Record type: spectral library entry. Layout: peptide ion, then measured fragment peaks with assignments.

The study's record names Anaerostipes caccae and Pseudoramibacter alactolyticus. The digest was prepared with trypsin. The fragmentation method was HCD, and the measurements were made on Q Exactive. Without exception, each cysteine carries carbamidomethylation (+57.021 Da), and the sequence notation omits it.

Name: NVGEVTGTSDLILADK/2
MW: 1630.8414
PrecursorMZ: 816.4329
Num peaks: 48
120.081 25
127.086 9
128.071 9
129.102 37 y1-H2O
132.503 7
136.075 20
147.112 29 y1
147.284 8
158.777 9
169.097 18
174.524 8
185.091 9
186.123 96 a2
187.071 20 GE internal
214.118 81 b2
243.133 9
262.140 23 y2
266.990 10
271.140 18 b3
286.141 12 VGE internal
333.176 26 y3
351.905 12
400.182 42 b4
428.213 18
446.263 36 y4
478.265 26
522.105 12
587.304 13
587.818 11
620.761 13
682.341 13
738.631 13
761.339 16
874.490 22 y8
895.489 18
943.528 14
960.811 15
966.535 18
975.530 20 y9
1020.479 14
1032.549 57 y10
1033.580 21
1037.573 29
1046.480 19
1078.677 16
1133.606 100 y11
1232.657 54 y12
1418.729 64 y14
Assignment confidence: 99%

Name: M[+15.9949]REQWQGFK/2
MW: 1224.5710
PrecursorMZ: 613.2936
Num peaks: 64
86.060 4
86.097 22
101.071 8 immonium Q
101.108 6 immonium K
110.071 8
120.081 40 immonium F
129.102 44 y1-H2O
130.065 9
130.086 29 y1-NH3
136.076 7
141.102 7
143.118 4
147.101 4
147.113 51 y1
159.092 8 immonium W
169.097 6
173.128 22
175.119 7
177.102 6
181.098 4
201.123 7
213.124 4
232.139 11
260.196 4
294.181 18 y2
347.168 5
351.202 28 y3
369.187 4 b3-CH4SO
374.162 4 b5++
433.186 3 b3
444.219 10
462.230 7 y4-NH3
466.704 8 b7++
479.261 4 y4
497.246 3 b4-CH4SO
561.245 11 b4
567.779 28
572.783 12
581.293 100 precursor-CH4SO++
604.290 4 precursor-H2O++
604.779 9 precursor-NH3++
655.325 5
665.333 5 y5
683.321 7 b5-CH4SO
700.347 4
719.325 7 a5
747.320 10 b5
783.390 7
811.386 15 b6-CH4SO
840.405 4
847.387 4 a6
868.406 23 b7-CH4SO
869.391 4
875.386 12 b6
922.447 5 y7
932.404 19 b7
933.394 4
987.476 11
988.462 8
1015.472 13 b8-CH4SO
1024.509 5
1033.462 5
1051.466 6
1079.461 7 b8
Assignment confidence: 99%

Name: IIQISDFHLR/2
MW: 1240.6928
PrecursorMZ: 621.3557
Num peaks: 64
86.097 100 immonium L/I
101.071 19 immonium Q
102.055 7
104.053 5
110.072 15 immonium H
120.081 18 immonium F
129.066 4
129.103 16
130.087 3
136.076 14
147.113 5
157.134 13
159.092 2
173.092 3
173.129 4 IS-CO internal
175.119 10 y1
185.128 2
185.165 3
187.108 5
187.144 3
197.129 6
198.059 2
199.108 4
199.180 44 a2
201.123 4 IS internal
203.085 2
212.139 3
214.156 7 IQ-CO internal
215.139 4
217.137 2
227.103 4
227.176 11 b2
240.134 6
242.150 9 IQ internal
243.135 3
248.161 4
288.203 6 y2
355.234 14 b3
356.149 3
363.183 2
425.259 3 y3
475.246 2
476.271 3
499.263 14 y8-H2O++
499.758 17 y8-NH3++
572.331 13 y4
586.329 3
631.342 3
643.353 4
687.356 4 y5
709.359 3
744.402 3
774.265 3
774.391 34 y6
775.382 8
831.393 5
843.475 3
887.476 28 y7
889.416 3
895.455 2
997.512 3
998.509 11 y8-NH3
1015.534 31 y8
1156.603 3
Assignment confidence: 99%